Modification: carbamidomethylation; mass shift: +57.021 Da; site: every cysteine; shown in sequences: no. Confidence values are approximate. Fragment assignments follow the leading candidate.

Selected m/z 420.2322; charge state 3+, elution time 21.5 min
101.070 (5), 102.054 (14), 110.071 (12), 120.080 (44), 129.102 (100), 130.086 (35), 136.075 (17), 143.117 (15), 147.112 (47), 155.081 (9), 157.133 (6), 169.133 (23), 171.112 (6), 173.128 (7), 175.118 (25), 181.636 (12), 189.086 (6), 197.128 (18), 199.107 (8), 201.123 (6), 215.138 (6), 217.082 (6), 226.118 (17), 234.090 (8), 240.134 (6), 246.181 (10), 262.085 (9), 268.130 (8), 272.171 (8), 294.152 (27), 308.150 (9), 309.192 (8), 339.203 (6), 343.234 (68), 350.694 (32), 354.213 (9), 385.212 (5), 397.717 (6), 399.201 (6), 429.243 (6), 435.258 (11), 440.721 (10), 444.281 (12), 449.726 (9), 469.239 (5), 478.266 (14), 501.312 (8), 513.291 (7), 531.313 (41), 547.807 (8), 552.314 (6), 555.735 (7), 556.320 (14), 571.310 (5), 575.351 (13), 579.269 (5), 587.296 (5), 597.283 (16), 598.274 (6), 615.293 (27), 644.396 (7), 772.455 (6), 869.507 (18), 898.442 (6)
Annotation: 147.11 y1 | 246.18 y2 | 343.23 y3 | 444.28 y4 | 531.31 y5 | 644.40 y6 | 772.46 y8 | 869.51 y9 | 435.26 y9^2 | 262.09 b2 | 615.29 b6 | 308.15 b6^2 | 129.10 y1-H2O | 130.09 y1-NH3 | 597.28 b6-H2O | 399.20 b8-H2O^2 | 898.44 b9-H2O | 449.73 b9-H2O^2 | 234.09 a2 | 587.30 a6 | 226.12 internal-PGA | 339.20 internal-PGAI | 354.21 internal-KPGA
Best hit: (carb)-MSKPGAISTPVK
ID confidence: 0.80
Other possibilities: other (0.20)

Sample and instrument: The specimen is from Mus musculus. The protein sample was treated with trypsin for digestion. Note that the data were acquired on Orbitrap Eclipse with HCD fragmentation.